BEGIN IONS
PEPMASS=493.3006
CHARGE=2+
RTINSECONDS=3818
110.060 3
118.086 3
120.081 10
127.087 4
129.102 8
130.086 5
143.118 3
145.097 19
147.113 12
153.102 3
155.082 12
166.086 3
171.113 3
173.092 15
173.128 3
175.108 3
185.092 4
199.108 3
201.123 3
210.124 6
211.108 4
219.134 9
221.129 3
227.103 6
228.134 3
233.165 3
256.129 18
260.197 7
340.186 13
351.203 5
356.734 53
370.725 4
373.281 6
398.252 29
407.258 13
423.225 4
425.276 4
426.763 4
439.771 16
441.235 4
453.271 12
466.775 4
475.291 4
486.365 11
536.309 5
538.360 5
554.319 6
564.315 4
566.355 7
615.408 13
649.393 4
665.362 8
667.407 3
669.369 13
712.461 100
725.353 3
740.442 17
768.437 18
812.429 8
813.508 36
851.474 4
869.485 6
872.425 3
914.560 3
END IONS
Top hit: ATTPELLLK (confident)
Formula: C45H80N10O14
Theoretical neutral mass: 984.5855 Da
Precursor mass error: +1.1 ppm
Intensity explained: 65%
Cleavages seen: 8 of 8
Source protein: Cytoplasmic dynein 1 heavy chain 1 (DYNC1H1, Q14204)
Location: 2625-2633
Organism: Homo sapiens
Precursor neutral mass: 984.587 Da
Peak annotations: [(147.113, "y1"), (260.197, "y2"), (373.281, "y3"), (486.365, "y4"), (615.408, "y5"), (712.461, "y6"), (356.734, "y6^2"), (813.508, "y7"), (407.258, "y7^2"), (914.560, "y8"), (173.092, "b2"), (129.102, "y1-H2O"), (130.086, "y1-NH3"), (398.252, "y7-H2O^2"), (155.082, "b2-H2O"), (256.129, "b3-H2O"), (145.097, "a2"), (171.113, "int(TP-CO)"), (199.108, "int(TP)"), (227.103, "int(PE)"), (340.186, "int(PEL)"), (441.235, "int(TPEL)"), (453.271, "int(PELL)"), (566.355, "int(PELLL)")]
Probable second peptide in the scan: ATFTNVFGK/2 at m/z 492.76, with y3 351.203, y5 564.315, y6 665.362, y7 812.429

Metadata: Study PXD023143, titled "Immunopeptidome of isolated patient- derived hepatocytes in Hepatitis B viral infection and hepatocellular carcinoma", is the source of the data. The sample originates from Homo sapiens. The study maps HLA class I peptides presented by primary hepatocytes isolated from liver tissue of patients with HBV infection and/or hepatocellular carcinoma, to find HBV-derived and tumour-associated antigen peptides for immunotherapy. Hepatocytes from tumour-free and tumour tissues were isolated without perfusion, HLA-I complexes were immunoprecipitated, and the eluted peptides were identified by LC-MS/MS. Sample conditions: extract: HLA-I bound peptides (immunoprecipitation). Enzyme: none (no digestion step). Fragmentation: HCD; instrument: Orbitrap Fusion Lumos.